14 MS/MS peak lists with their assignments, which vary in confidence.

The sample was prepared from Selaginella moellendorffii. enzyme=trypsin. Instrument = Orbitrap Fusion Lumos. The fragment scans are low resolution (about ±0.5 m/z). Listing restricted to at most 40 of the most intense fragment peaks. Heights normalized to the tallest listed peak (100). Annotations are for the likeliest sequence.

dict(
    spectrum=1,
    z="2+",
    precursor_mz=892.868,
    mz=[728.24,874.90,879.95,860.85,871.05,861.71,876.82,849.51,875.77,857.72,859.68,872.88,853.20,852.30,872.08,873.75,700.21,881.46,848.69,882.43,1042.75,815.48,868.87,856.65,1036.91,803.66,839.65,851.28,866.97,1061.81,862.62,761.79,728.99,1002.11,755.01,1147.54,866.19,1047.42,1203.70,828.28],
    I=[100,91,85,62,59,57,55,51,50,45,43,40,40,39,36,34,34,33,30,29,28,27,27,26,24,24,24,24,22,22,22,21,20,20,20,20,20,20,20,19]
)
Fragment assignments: no assignments
ID: no confident match

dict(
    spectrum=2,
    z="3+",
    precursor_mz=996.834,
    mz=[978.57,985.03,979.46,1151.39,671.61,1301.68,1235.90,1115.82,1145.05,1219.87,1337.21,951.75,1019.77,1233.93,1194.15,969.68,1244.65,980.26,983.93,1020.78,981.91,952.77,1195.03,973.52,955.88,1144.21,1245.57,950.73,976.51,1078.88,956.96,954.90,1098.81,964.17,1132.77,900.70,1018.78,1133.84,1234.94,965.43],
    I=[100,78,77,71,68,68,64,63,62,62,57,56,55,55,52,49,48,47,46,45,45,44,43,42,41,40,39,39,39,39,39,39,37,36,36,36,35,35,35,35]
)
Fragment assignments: [(1078.88, "y21++"), (1144.21, "y22++")]
ID: ATAAANTVMVVSTSSSHTIEEIADTGPGIR as its M+2 isotope, 0.25

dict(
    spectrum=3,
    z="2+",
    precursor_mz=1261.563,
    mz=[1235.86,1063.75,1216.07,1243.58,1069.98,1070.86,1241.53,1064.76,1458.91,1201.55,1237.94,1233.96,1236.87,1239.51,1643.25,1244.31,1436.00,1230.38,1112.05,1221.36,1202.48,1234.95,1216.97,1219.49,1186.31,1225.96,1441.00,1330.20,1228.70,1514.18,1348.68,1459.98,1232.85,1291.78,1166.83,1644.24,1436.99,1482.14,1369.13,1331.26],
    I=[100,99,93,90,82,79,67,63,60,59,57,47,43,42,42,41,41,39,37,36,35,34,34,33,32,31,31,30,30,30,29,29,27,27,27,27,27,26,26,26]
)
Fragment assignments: [(1063.75, "y10"), (1235.86, "y12"), (1348.68, "y13"), (1436.00, "y14"), (1458.91, "b13"), (1064.76, "y10 isotope"), (1236.87, "y12 isotope"), (1436.99, "y14 isotope"), (1459.98, "b13 isotope")]
ID: SQYESLYSQSLGDPDGFWGGEAK as its M+1 isotope, 0.60

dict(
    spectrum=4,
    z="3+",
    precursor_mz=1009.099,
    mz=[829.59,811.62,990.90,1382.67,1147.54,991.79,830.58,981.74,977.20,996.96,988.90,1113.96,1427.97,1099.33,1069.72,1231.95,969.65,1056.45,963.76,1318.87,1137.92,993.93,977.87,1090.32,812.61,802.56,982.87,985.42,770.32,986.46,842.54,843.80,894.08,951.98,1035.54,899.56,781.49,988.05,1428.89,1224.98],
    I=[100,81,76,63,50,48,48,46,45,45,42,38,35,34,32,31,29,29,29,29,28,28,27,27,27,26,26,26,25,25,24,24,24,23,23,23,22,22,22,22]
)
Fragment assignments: [(829.59, "y8"), (781.49, "b8"), (969.65, "b10"), (1056.45, "b11"), (1427.97, "b16"), (1099.33, "b25++"), (1147.54, "b26++"), (1231.95, "b28++"), (1090.32, "b25-H2O++"), (830.58, "y8 isotope"), (1428.89, "b16 isotope")]
ID: EAAPEDPASTSGGGEAGPSAGAAEEPPAEATPM[+15.9949], 0.25

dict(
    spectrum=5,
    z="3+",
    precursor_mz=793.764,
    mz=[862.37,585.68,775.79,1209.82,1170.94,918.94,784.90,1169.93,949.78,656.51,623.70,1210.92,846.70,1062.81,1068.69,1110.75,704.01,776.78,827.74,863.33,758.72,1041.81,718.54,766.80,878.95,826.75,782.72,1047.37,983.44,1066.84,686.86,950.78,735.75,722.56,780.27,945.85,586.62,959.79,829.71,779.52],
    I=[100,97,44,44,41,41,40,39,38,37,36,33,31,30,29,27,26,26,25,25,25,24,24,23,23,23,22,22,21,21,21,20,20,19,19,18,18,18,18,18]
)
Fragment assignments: [(718.54, "y6"), (846.70, "y7"), (959.79, "y8"), (1169.93, "y10"), (585.68, "y10++"), (862.37, "y15++"), (918.94, "y16++"), (983.44, "y17++"), (1047.37, "y19++"), (656.51, "b7"), (1110.75, "b11"), (1209.82, "b12"), (1210.92, "b12 isotope")]
ID: GDLGAELPIEDVPLLQDEIITK as its M+1 isotope, 0.90
Mods: none; Formula: C106H176N24O37; Explained intensity: 43%; Stretches of unproven order: G1-L3, G4-A5, P8-D11, P13-L14, D17-K22

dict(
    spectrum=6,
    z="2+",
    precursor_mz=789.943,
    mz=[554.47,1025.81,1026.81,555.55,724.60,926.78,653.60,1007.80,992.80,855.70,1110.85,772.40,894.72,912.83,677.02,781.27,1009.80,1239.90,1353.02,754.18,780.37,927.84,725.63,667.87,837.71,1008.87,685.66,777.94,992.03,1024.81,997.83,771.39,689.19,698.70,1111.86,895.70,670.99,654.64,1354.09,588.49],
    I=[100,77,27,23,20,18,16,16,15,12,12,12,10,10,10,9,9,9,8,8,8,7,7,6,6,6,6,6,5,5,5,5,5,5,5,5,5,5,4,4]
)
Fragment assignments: [(554.47, "y4"), (653.60, "y5"), (724.60, "y6"), (894.72, "y8"), (1009.80, "y9"), (1110.85, "y10"), (1239.90, "y11"), (1353.02, "y12"), (677.02, "y12++"), (685.66, "b6"), (855.70, "b8"), (926.78, "b9"), (1025.81, "b10"), (992.80, "y9-NH3"), (1007.80, "b10-H2O"), (997.83, "a10"), (781.27, "prec-H2O++"), (555.55, "y4 isotope"), (654.64, "y5 isotope"), (895.70, "y8 isotope"), (927.84, "b9 isotope"), (1026.81, "b10 isotope"), (1111.86, "y10 isotope"), (1354.09, "y12 isotope")]
ID: LILETN[+0.9840]GLAVPFYK, 0.95
Mods: deamidation on N6; Formula: C76H119N15O21; Explained intensity: 81%; Stretches of unproven order: G7-L8, P11-K14

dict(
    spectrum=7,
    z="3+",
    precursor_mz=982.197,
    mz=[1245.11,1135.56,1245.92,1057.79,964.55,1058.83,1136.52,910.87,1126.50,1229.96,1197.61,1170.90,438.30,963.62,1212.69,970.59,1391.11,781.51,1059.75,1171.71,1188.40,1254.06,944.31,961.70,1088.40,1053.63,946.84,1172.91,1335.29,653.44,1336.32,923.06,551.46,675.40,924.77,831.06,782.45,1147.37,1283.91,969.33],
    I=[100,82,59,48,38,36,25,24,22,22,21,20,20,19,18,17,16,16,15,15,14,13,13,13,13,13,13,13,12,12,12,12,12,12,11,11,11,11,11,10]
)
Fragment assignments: [(438.30, "y3"), (551.46, "y4"), (910.87, "y7"), (1057.79, "y8"), (1283.91, "y10"), (1135.56, "y20++"), (675.40, "b6"), (831.06, "b16++"), (944.31, "b18++"), (1197.61, "b22++"), (1254.06, "b23++"), (1335.29, "b24++"), (1126.50, "y20-H2O++"), (1188.40, "b22-H2O++"), (1245.11, "b23-H2O++"), (781.51, "y6 or b15++"), (1170.90, "y9 or y21++"), (1058.83, "y8 isotope")]
ID: ELLFTAPGALQYLSGVILFEETLYQK as its M+1 isotope, 0.75; ELLFTAPGALQ[+0.9840]YLSGVILFEETLYQK, 0.10
The extra dalton could be deamidation or an isotope peak.

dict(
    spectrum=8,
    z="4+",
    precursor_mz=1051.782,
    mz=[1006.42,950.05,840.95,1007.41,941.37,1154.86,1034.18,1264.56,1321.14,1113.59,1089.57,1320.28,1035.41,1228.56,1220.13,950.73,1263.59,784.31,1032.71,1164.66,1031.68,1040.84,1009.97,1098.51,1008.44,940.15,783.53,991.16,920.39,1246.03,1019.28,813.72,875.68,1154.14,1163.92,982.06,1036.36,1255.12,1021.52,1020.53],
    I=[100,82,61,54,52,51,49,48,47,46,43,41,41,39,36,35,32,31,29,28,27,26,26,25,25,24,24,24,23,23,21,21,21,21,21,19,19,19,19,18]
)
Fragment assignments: [(1163.92, "y20++"), (1228.56, "y21++"), (875.68, "b16++"), (940.15, "b17++"), (1154.14, "b21++"), (783.53, "b14++ or y14++"), (1040.84, "b19++ or y9"), (1113.59, "y19++ or b10-H2O"), (1263.59, "y22++ or b22++"), (1320.28, "y23++ or b23++")]
ID: RPASNMDPYVVTSM[+15.9949]IAETTILW[+31.9898]NPPTETENVVKPINK, 0.20; RPASNM[+15.9949]DPYVVTSMIAETTILW[+31.9898]NPPTETENVVKPINK, 0.15
The site of the modification is ambiguous.

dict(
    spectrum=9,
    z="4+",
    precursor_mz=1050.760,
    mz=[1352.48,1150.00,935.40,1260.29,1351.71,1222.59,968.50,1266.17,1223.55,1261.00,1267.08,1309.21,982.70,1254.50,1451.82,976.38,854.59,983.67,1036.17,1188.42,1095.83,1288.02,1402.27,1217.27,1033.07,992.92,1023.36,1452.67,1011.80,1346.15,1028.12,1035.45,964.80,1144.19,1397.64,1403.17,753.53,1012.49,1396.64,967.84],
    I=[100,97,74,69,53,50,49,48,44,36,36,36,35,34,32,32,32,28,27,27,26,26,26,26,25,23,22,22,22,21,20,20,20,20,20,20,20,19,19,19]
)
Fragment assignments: [(753.53, "y6"), (854.59, "y7"), (982.70, "y8"), (1095.83, "y9"), (1396.64, "y12"), (1288.02, "b24++"), (1402.27, "b27++"), (935.40, "b27+++"), (1150.00, "b33+++"), (1217.27, "b35+++"), (1260.29, "b36+++"), (1309.21, "b37+++"), (968.50, "y27+++ or b28+++"), (1451.82, "y27++ or b28++"), (983.67, "y8 isotope"), (1397.64, "y12 isotope")]
ID: SDIPGHVYDVVN[+0.9840]ALPSNAHPM[+15.9949]TQLTAGVMALQTDSEFQK as its M+1 isotope, 0.20; SDIPGHVYDVVNALPSNAHPMTQLTAGVM[+15.9949]ALQTDSEFQK as its M+2 isotope, 0.20; SDIPGHVYDVVNALPSN[+0.9840]AHPM[+15.9949]TQLTAGVMALQTDSEFQK as its M+1 isotope, 0.15; SDIPGHVYDVVNALPSNAHPM[+15.9949]TQLTAGVMALQTDSEFQK as its M+2 isotope, 0.05

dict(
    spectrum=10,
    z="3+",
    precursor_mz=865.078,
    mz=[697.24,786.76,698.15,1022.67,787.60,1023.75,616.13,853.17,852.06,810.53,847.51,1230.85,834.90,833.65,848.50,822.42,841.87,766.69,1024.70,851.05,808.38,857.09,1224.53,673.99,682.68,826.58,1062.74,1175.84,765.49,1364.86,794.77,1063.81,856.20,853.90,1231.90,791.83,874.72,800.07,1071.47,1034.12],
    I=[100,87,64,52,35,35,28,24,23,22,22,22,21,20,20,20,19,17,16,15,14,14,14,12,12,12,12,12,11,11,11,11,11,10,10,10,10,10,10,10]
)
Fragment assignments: [(874.72, "y8"), (1062.74, "y10"), (1230.85, "y12"), (786.76, "y15++"), (841.87, "y24+++"), (1022.67, "b10"), (682.68, "b13++"), (766.69, "b15++"), (1224.53, "b24++"), (616.13, "y12++ or b12-H2O++"), (1023.75, "b10 isotope"), (1231.90, "y12 isotope")]
ID: AEEAHVNAEAPEDPASTADEAEIVK, 0.30

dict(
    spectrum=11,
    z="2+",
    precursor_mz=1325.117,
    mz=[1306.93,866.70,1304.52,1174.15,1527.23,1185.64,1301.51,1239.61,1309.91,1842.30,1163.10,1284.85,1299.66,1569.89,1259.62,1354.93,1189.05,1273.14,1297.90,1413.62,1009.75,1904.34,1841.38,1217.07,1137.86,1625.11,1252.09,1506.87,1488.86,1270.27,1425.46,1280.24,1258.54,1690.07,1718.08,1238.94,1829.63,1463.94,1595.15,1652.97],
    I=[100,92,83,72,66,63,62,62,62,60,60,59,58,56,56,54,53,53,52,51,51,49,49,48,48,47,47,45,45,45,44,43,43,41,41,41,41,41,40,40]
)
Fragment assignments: no assignments
ID: unknown

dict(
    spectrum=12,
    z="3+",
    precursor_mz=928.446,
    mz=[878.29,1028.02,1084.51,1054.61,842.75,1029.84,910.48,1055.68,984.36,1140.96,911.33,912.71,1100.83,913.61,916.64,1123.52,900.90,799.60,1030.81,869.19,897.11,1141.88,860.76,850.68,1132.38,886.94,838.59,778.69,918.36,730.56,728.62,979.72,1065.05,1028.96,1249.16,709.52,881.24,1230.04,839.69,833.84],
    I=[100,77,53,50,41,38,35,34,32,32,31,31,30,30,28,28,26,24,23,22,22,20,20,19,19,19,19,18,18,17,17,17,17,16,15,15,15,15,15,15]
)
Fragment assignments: [(709.52, "y5"), (838.59, "y6"), (1054.61, "y8"), (728.62, "y12++"), (842.75, "y14++"), (878.29, "y15++"), (984.36, "y17++"), (1084.51, "y19++"), (1140.96, "y20++"), (730.56, "b7"), (1029.84, "b10"), (1100.83, "b11"), (799.60, "b8-H2O"), (1030.81, "b10 isotope"), (1055.68, "y8 isotope")]
ID: DATSEILSLVAEVNSSLSEEQEW[+3.9949]SR, 0.35

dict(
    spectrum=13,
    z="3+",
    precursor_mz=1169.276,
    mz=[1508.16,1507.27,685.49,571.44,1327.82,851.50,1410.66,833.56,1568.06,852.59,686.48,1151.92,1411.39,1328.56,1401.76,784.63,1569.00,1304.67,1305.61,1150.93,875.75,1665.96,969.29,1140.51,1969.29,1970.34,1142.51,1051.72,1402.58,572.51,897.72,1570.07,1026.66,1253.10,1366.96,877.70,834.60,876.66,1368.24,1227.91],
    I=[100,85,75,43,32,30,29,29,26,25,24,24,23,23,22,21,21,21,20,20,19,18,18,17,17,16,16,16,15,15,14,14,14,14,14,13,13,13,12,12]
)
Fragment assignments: [(571.44, "y5"), (685.49, "y6"), (784.63, "y7"), (897.72, "y8"), (1026.66, "y9"), (1327.82, "y24++"), (1507.27, "y27++"), (851.50, "b8"), (1304.67, "b24++"), (1410.66, "b26++"), (1665.96, "b31++"), (1401.76, "b26-H2O++"), (572.51, "y5 isotope"), (686.48, "y6 isotope")]
ID: DFAGTPYVPIYVMLPLGLISESN[+0.9840]ELVNPEGIR as its M+1 isotope, 0.65; DFAGTPYVPIYVMLPLGLISESNELVNPEGIR as its M+2 isotope, 0.25
The extra dalton could be deamidation or an isotope peak.

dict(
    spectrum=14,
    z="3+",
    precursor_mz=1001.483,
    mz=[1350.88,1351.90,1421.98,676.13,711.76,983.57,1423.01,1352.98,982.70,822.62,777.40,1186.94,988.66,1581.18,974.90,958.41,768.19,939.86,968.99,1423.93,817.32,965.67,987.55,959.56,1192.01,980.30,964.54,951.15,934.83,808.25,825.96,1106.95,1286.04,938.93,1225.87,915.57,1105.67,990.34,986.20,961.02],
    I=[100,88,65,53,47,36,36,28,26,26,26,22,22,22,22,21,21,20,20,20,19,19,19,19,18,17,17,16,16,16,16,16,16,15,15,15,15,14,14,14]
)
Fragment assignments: [(1350.88, "y12"), (676.13, "y12++"), (711.76, "y13++"), (768.19, "y14++"), (915.57, "b9"), (825.96, "b15++"), (1351.90, "y12 isotope")]
ID: KPSDEVSTAYWTTIAPNVDDYNSSLAR as its M+2 isotope, 0.45